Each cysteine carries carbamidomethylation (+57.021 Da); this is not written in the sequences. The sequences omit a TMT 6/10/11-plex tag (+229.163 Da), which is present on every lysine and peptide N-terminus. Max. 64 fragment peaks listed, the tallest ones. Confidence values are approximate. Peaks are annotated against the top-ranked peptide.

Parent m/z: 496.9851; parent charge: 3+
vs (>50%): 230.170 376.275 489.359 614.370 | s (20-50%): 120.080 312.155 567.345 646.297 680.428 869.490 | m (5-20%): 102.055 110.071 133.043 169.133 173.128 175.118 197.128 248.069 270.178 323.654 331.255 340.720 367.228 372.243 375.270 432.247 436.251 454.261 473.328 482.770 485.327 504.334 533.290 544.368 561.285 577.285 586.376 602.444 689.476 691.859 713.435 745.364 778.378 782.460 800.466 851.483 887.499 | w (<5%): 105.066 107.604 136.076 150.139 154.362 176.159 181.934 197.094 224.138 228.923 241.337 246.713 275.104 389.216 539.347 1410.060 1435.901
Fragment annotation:
376.275 y1 +K
489.359 y2 +I
602.444 y3 +I
689.476 y4 +S
372.243 b2 +AA
485.327 b3 +L
614.370 b4 +E
713.435 b5 +V
800.466 b6 +S
887.499 b7 +S
782.460 b6-H2O
869.490 b7-H2O
586.376 a4
102.055 E immonium
230.170 tag ion
First choice: AALEVSSIIK
Conf.: high, 99%
Competing matches: none found
Error: +0.4 ppm

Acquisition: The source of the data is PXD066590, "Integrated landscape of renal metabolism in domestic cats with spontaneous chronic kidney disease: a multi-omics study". The specimen is from Felis catus. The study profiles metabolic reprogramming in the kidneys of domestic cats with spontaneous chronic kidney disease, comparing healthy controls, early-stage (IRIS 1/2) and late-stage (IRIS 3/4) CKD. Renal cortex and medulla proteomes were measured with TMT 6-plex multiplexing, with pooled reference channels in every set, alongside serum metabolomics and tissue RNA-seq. Sample details: material: kidney medulla. Enzymatic digestion was performed using trypsin. MS/MS acquired on Orbitrap Fusion Lumos.